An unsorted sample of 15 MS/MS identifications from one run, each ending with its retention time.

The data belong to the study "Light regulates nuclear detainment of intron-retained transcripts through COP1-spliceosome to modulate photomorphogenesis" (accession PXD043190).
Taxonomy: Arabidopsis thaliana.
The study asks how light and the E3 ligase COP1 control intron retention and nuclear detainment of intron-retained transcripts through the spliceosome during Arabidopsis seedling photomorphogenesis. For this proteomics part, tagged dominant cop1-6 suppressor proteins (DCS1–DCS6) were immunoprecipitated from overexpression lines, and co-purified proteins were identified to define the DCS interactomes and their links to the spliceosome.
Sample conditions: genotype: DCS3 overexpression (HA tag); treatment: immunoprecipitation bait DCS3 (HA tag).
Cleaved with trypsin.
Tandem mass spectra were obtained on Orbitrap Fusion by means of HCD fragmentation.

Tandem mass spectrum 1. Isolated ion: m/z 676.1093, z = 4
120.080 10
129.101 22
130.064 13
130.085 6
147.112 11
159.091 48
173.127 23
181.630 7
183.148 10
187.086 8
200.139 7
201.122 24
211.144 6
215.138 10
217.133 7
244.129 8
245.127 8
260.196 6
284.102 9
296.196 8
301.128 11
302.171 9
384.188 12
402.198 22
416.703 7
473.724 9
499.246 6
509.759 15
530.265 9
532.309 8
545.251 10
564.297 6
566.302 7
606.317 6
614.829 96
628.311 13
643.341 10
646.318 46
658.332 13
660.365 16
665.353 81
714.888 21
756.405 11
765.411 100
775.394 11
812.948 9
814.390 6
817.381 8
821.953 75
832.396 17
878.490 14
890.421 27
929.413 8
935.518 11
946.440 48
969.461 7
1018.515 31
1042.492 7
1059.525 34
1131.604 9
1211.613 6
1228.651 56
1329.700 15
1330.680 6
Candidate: KDGTPFWNLLTVTPIKDDQGNTIK [99%]
Ion assignments:
147.112,y1+
260.196,y2+
532.309,y5+
660.365,y6+
775.394,y7+
890.421,y8+
1018.515,y9+
509.759,y9++
1131.604,y10+
566.302,y10++
1228.651,y11+
614.829,y11++
1329.700,y12+
665.353,y12++
714.888,y13++
765.411,y14++
821.953,y15++
878.490,y16++
935.518,y17++
244.129,b2+
402.198,b4+
499.246,b5+
646.318,b6+
832.396,b7+
416.703,b7++
946.440,b8+
473.724,b8++
1059.525,b9+
530.265,b9++
129.101,y1-H2O+
130.085,y1-NH3+
643.341,y6-NH3+
606.317,y11-NH3++
756.405,y14-H2O++
812.948,y15-H2O++
384.188,b4-H2O+
628.311,b6-H2O+
814.390,b7-H2O+
929.413,b8-NH3+
1042.492,b9-NH3+
173.127,int(TV-CO)
183.148,int(PI-CO)
201.122,int(TV)
211.144,int(PI)
215.138,int(LT)
217.133,int(PF-CO)
245.127,int(PF)
301.128,int(WN)
302.171,int(TVT)
545.251,int(PFWN)
658.332,int(PFWNL)
120.080,imm(F)
159.091,imm(W)
Eluted at 102.6 min

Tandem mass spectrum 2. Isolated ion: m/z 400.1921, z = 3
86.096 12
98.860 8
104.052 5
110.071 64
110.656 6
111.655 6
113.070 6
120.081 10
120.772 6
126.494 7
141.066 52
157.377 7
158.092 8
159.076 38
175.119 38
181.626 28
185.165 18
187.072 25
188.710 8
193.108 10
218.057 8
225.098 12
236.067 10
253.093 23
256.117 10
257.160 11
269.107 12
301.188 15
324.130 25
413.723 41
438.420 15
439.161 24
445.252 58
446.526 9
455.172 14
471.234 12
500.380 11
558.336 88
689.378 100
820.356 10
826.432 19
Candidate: ADADHMLGNVR [99%]
Ion assignments:
175.119,y1+
445.252,y4+
558.336,y5+
689.378,y6+
826.432,y7+
413.723,y7++
471.234,y8++
187.072,b2+
158.092,y1-NH3+
257.160,y2-NH3+
159.076,a2+
225.098,int(DH-CO)
253.093,int(DH)
269.107,int(HM)
324.130,int(ADH)
455.172,int(ADHM)
86.096,imm(L/I)
104.052,imm(M)
110.071,imm(H)
Eluted at 33.8 min

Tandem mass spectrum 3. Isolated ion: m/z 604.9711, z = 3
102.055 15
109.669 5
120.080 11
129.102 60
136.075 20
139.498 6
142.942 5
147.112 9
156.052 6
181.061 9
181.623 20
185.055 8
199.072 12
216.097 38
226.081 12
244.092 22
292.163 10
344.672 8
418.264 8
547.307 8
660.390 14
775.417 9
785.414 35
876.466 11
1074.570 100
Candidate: NEFGYKPTTDLETGLK [99%]
Ion assignments:
147.112,y1+
418.264,y4+
547.307,y5+
660.390,y6+
775.417,y7+
876.466,y8+
1074.570,y10+
785.414,y14++
244.092,b2+
129.102,y1-H2O+
226.081,b2-H2O+
216.097,a2+
292.163,int(YK)
102.055,imm(E)
120.080,imm(F)
136.075,imm(Y)
Eluted at 65.6 min

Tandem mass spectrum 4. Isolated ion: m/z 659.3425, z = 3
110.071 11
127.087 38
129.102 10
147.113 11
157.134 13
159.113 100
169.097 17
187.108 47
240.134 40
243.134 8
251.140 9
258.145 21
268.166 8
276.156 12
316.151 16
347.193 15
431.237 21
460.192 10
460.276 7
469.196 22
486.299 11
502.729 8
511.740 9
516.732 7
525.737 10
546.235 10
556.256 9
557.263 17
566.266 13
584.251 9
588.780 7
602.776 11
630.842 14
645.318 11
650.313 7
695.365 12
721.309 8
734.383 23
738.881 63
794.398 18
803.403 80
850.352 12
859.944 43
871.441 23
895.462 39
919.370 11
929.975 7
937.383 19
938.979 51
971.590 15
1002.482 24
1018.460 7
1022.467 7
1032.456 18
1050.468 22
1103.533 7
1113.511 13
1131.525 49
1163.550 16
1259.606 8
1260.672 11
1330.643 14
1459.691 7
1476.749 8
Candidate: VSALESESSDLRELLAEK [99%]
Ion assignments:
147.113,y1+
276.156,y2+
347.193,y3+
460.276,y4+
971.590,y8+
486.299,y8++
1260.672,y11+
630.842,y11++
695.365,y12++
1476.749,y13+
738.881,y13++
803.403,y14++
859.944,y15++
895.462,y16++
938.979,y17++
187.108,b2+
258.145,b3+
129.102,y1-H2O+
794.398,y14-H2O++
929.975,y17-H2O++
169.097,b2-H2O+
240.134,b3-H2O+
159.113,a2+
243.134,int(LE)
316.151,int(SDL)
Eluted at 95.1 min

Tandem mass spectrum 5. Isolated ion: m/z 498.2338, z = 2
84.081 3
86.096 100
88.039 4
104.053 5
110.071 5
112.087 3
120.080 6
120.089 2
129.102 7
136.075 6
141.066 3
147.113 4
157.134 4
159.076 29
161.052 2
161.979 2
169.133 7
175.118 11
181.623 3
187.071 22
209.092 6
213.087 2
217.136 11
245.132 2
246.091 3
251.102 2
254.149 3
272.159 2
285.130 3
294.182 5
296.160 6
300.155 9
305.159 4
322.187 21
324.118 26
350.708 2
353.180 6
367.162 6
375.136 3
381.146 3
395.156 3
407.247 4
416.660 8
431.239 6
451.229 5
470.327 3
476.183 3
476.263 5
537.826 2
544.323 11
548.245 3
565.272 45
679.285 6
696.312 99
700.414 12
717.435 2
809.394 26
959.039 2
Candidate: DAIMNEFR [99%]
Ion assignments:
175.118,y1+
322.187,y2+
451.229,y3+
565.272,y4+
696.312,y5+
809.394,y6+
187.071,b2+
300.155,b3+
305.159,y2-NH3+
548.245,y4-NH3+
679.285,y5-NH3+
88.039,a1+
159.076,a2+
272.159,a3+
217.136,int(IM-CO)
245.132,int(IM)
246.091,int(MN)
86.096,imm(L/I)
104.053,imm(M)
112.087,imm(R-NH3)
120.080,imm(F)
Eluted at 59.2 min

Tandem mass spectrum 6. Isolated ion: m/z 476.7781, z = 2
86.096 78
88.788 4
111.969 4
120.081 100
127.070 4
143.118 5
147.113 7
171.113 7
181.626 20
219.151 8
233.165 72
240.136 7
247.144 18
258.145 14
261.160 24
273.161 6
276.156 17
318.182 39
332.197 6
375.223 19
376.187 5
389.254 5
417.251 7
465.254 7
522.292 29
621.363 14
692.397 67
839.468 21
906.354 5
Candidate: LFAVFVEK [99%]
Ion assignments:
147.113,y1+
276.156,y2+
375.223,y3+
522.292,y4+
621.363,y5+
692.397,y6+
839.468,y7+
261.160,b2+
332.197,b3+
258.145,y2-H2O+
233.165,a2+
143.118,int(AV-CO)
171.113,int(AV)
219.151,int(VF-CO)
247.144,int(VF)
318.182,int(FAV)
376.187,int(FVE)
417.251,int(AVFV)
86.096,imm(L/I)
120.081,imm(F)
Eluted at 79.6 min

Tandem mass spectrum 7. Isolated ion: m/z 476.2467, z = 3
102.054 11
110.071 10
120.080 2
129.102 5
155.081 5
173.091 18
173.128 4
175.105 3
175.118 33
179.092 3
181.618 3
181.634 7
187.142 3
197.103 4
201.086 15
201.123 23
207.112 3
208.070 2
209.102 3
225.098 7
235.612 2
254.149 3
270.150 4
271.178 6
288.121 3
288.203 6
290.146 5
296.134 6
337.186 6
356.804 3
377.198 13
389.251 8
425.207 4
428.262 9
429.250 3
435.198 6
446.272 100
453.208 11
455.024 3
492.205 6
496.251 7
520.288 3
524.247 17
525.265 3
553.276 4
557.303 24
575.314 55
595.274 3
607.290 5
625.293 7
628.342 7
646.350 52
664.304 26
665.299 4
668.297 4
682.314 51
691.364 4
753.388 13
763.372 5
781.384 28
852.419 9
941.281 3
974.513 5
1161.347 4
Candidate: DISHATGVAEGTIR [99%]
Ion assignments:
175.118,y1+
288.203,y2+
389.251,y3+
446.272,y4+
575.314,y5+
646.350,y6+
453.208,b4+
524.247,b5+
625.293,b6+
682.314,b7+
781.384,b8+
852.419,b9+
271.178,y2-NH3+
428.262,y4-H2O+
557.303,y5-H2O+
628.342,y6-H2O+
435.198,b4-H2O+
664.304,b7-H2O+
763.372,b8-H2O+
201.123,a2+
496.251,a5+
753.388,a8+
155.081,int(AT-H2O)
173.091,int(AT)
197.103,int(SH-CO)
201.086,int(AE)
209.102,int(HA)
225.098,int(SH)
288.121,int(EGT)
296.134,int(SHA)
102.054,imm(E)
110.071,imm(H)
Eluted at 44.2 min

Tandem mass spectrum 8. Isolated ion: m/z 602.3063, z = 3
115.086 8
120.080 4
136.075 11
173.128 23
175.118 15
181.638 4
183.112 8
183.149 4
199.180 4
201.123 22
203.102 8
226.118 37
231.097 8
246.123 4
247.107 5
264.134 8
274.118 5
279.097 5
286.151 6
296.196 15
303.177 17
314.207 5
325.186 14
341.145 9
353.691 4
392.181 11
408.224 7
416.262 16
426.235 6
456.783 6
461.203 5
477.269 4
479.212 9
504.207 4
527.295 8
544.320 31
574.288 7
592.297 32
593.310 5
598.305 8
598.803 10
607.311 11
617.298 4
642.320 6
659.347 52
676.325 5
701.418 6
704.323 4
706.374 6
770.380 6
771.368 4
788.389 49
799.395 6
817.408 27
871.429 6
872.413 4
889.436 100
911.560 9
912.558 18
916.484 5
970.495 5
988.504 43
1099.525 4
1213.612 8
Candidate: LSIYDPQVTEDQIQR [99%]
Ion assignments:
175.118,y1+
303.177,y2+
416.262,y3+
544.320,y4+
659.347,y5+
788.389,y6+
889.436,y7+
988.504,y8+
1213.612,y10+
607.311,y10++
201.123,b2+
314.207,b3+
477.269,b4+
592.297,b5+
817.408,b7+
916.484,b8+
286.151,y2-NH3+
527.295,y4-NH3+
642.320,y5-NH3+
770.380,y6-H2O+
771.368,y6-NH3+
871.429,y7-H2O+
872.413,y7-NH3+
970.495,y8-H2O+
598.305,y10-H2O++
598.803,y10-NH3++
183.112,b2-H2O+
296.196,b3-H2O+
574.288,b5-H2O+
799.395,b7-H2O+
173.128,a2+
203.102,int(TE-CO)
226.118,int(PQ)
231.097,int(TE)
279.097,int(YD)
325.186,int(PQV)
341.145,int(DPQ)
392.181,int(IYD)
426.235,int(PQVT)
479.212,int(SIYD)
504.207,int(YDPQ)
136.075,imm(Y)
Eluted at 77.4 min

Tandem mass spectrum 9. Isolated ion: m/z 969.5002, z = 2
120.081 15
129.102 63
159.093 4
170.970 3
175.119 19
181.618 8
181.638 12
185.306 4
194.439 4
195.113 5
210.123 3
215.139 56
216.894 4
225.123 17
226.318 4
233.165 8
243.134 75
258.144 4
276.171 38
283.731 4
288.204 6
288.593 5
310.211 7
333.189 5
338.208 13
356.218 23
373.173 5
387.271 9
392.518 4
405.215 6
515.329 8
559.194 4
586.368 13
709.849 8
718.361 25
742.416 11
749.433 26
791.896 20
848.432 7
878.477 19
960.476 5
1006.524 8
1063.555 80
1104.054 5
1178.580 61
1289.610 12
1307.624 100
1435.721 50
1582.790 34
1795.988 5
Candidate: ELIFKEDGQEYAQVLR [99%]
Ion assignments:
175.119,y1+
288.204,y2+
387.271,y3+
515.329,y4+
586.368,y5+
749.433,y6+
878.477,y7+
1006.524,y8+
1063.555,y9+
1178.580,y10+
1307.624,y11+
1435.721,y12+
718.361,y12++
1582.790,y13+
791.896,y13++
848.432,y14++
243.134,b2+
356.218,b3+
1289.610,y11-H2O+
709.849,y12-NH3++
225.123,b2-H2O+
338.208,b3-H2O+
742.416,b6-H2O+
215.139,a2+
258.144,int(KE)
276.171,int(FK)
373.173,int(KED)
405.215,int(FKE)
120.081,imm(F)
Eluted at 84.2 min

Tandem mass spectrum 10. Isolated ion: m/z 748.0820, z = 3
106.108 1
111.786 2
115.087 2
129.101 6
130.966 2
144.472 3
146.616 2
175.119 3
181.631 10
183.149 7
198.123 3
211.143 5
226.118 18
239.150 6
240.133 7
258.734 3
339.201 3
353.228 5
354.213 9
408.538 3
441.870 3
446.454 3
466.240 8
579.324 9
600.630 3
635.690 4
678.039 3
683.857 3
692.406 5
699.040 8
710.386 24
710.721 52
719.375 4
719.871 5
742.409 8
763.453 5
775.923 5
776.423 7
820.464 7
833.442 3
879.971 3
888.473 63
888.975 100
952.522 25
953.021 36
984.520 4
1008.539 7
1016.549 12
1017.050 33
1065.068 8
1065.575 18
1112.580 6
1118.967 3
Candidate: IPQKPVRPVDEYGALIYAGR [99%]
Ion assignments:
175.119,y1+
466.240,y4+
579.324,y5+
692.406,y6+
763.453,y7+
820.464,y8+
1112.580,y10+
888.473,y16++
952.522,y17++
1016.549,y18++
678.039,y18+++
1065.068,y19++
710.386,y19+++
211.143,b2+
339.201,b3+
775.923,b14++
879.971,y16-NH3++
183.149,a2+
742.409,precursor-NH3+++
353.228,int(PVR)
354.213,int(PQK)
710.721,y19+++ iso1
776.423,b14++ iso1
888.975,y16++ iso1
953.021,y17++ iso1
1065.575,y19++ iso1
Eluted at 72.4 min

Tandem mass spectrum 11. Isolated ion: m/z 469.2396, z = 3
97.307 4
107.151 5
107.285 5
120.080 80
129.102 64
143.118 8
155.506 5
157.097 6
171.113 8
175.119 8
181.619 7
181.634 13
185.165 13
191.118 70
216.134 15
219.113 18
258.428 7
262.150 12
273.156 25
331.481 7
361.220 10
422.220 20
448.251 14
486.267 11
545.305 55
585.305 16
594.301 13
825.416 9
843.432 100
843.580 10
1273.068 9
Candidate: AFESKPSNPSVSR [99%]
Ion assignments:
175.119,y1+
262.150,y2+
361.220,y3+
448.251,y4+
545.305,y5+
273.156,y5++
843.432,y8+
422.220,y8++
486.267,y9++
594.301,y11++
219.113,b2+
825.416,y8-H2O+
585.305,y11-H2O++
191.118,a2+
216.134,int(SK)
120.080,imm(F)
Eluted at 22.7 min

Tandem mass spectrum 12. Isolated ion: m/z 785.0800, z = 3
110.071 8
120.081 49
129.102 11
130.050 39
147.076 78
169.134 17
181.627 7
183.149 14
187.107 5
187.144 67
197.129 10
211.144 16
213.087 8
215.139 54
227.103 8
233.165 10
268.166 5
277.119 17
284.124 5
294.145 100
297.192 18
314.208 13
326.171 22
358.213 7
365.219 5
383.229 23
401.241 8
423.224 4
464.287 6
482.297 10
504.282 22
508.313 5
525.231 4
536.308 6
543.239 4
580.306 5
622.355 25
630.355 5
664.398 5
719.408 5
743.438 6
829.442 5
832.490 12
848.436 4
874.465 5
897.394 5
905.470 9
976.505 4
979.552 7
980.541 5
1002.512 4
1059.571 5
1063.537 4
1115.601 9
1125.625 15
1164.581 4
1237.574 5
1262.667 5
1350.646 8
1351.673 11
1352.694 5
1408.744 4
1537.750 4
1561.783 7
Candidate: TIVSVGETSAGPEPAKPDLPIFQ [99%]
Ion assignments:
147.076,y1+
294.145,y2+
504.282,y4+
829.442,y7+
1125.625,y10+
1408.744,y13+
215.139,b2+
314.208,b3+
401.241,b4+
1002.512,b11+
130.050,y1-NH3+
277.119,y2-NH3+
197.129,b2-H2O+
383.229,b4-H2O+
482.297,b5-H2O+
187.144,a2+
183.149,int(LP-CO)
187.107,int(VS)
211.144,int(LP)
213.087,int(PD)
227.103,int(PE)
284.124,int(GPE)
297.192,int(PAK)
326.171,int(PDL)
358.213,int(PIF)
423.224,int(PDLP)
536.308,int(PDLPI)
622.355,int(PAKPDL)
120.081,imm(F)
Eluted at 101.8 min

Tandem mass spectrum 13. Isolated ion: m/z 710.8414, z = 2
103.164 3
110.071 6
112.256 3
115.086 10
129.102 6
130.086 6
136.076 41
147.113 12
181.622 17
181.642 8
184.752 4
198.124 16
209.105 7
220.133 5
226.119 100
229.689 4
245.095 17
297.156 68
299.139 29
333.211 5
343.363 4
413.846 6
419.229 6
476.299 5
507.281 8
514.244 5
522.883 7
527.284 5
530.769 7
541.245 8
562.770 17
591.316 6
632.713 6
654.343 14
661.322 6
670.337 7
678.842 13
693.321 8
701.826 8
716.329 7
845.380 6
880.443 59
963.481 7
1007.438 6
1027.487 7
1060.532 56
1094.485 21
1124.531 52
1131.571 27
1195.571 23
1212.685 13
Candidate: PQAPM[Oxidation]PEFSSSVK [99%]
Ion assignments:
147.113,y1+
333.211,y3+
507.281,y5+
654.343,y6+
880.443,y8+
1027.487,y9+
514.244,y9++
1124.531,y10+
562.770,y10++
1195.571,y11+
226.119,b2+
297.156,b3+
541.245,b5+
129.102,y1-H2O+
130.086,y1-NH3+
963.481,y9-CH4SO+
1060.532,y10-CH4SO+
530.769,y10-CH4SO++
1131.571,y11-CH4SO+
198.124,a2+
678.842,precursor-CH4SO++
245.095,int(PM[Oxidation])
Eluted at 45.8 min

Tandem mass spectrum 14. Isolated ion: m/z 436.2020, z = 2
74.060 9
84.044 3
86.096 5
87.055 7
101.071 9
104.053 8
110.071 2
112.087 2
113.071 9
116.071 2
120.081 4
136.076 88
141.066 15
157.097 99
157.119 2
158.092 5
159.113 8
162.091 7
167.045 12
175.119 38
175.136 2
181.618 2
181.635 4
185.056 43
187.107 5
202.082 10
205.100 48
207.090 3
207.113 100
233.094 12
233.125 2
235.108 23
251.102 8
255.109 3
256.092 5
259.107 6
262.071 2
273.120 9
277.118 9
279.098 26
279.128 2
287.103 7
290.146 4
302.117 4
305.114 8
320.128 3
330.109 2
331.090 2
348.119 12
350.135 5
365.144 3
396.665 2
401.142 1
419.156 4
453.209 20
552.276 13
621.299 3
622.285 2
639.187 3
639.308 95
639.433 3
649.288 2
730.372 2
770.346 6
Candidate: TMSVYDR [99%]
Ion assignments:
175.119,y1+
290.146,y2+
453.209,y3+
552.276,y4+
639.308,y5+
770.346,y6+
233.094,b2+
320.128,b3+
158.092,y1-NH3+
273.120,y2-NH3+
621.299,y5-H2O+
622.285,y5-NH3+
302.117,b3-H2O+
74.060,a1+
205.100,a2+
159.113,int(SV-CO)
187.107,int(SV)
251.102,int(YD-CO)
279.098,int(YD)
104.053,imm(M)
112.087,imm(R-NH3)
136.076,imm(Y)
Eluted at 24.5 min

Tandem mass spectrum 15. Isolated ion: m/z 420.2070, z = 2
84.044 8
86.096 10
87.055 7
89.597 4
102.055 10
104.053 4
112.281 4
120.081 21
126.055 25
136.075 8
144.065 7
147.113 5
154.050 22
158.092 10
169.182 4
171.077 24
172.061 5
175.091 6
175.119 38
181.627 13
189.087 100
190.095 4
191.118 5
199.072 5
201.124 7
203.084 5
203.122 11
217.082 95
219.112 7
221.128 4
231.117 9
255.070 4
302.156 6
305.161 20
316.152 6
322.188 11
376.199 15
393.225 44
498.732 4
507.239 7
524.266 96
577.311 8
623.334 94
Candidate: SEVMAFR [95%]
Ion assignments:
175.119,y1+
322.188,y2+
393.225,y3+
524.266,y4+
623.334,y5+
217.082,b2+
316.152,b3+
158.092,y1-NH3+
305.161,y2-NH3+
376.199,y3-NH3+
507.239,y4-NH3+
199.072,b2-H2O+
189.087,a2+
175.091,int(MA-CO)
191.118,int(AF-CO)
203.084,int(MA)
203.122,int(VM-CO)
219.112,int(AF)
231.117,int(VM)
302.156,int(VMA)
84.044,imm(E-H2O)
102.055,imm(E)
104.053,imm(M)
120.081,imm(F)
Eluted at 38.5 min